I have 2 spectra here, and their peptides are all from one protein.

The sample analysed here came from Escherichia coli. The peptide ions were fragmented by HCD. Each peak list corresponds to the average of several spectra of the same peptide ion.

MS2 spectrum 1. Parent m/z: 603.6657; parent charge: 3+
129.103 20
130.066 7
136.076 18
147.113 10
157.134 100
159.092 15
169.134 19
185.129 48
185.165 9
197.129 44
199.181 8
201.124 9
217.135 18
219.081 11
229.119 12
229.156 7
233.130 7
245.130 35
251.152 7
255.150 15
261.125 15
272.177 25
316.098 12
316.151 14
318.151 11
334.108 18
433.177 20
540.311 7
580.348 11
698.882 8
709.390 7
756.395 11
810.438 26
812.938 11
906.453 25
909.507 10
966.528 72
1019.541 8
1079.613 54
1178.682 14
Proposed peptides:
1. ALLN[Deamidated]SMVIGVTEGFTKK	0.99
Ion assignments:
157.134 a2
966.528 y9
1079.613 y10
185.129 b2
810.438 y7
433.177 int(N[Deamidated]SMV)
129.103 y1-H2O
334.108 int(N[Deamidated]SM)
1178.682 y11
316.151 int(LN[Deamidated]S)
316.098 int(N[Deamidated]SM-H2O)
229.119 int(LN[Deamidated])
812.938 y15^2+
756.395 y14^2+
580.348 y5
219.081 int(SM)
318.151 int(SMV)
909.507 y8
147.113 y1
201.124 int(VT)
698.882 y13^2+
540.311 y10^2+
709.390 y6

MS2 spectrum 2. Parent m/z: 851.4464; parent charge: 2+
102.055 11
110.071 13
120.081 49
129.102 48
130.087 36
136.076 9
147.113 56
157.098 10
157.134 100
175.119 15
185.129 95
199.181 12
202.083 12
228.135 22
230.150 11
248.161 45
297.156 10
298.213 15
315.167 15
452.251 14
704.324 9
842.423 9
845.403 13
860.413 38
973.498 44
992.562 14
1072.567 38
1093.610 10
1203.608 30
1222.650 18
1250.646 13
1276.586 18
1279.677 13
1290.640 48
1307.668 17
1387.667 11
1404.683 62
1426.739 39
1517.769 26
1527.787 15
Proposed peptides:
1. ALLNSMVIGVTEGFTK with a sodium ion in place of a proton (+21.982 Da) (unlocalised)	0.99
Ion assignments:
157.134 a2
185.129 b2
1404.683 y13
147.113 y1
120.081 imm F
129.102 y1-H2O
1290.640 y12
248.161 y2
973.498 y9
1072.567 y10
860.413 y8
130.087 y1-NH3
1203.608 y11
1517.769 y14
228.135 int(LN)
1222.650 a12
1307.668 b13
315.167 int(LNS)
298.213 b3
452.251 y4
1250.646 b12
1279.677 a13
202.083 int(NS)
230.150 y2-H2O
1387.667 y13-NH3
157.098 int(GV)
297.156 int(LNS-H2O)
704.324 y6

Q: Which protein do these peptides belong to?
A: Large ribosomal subunit protein uL6 (rplF, P0AG55).

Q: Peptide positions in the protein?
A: ALLNSMVIGVTEGFTK (70-85), ALLNSMVIGVTEGFTKK (70-86).

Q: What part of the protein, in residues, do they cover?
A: Covered residues: 17/177 (10%).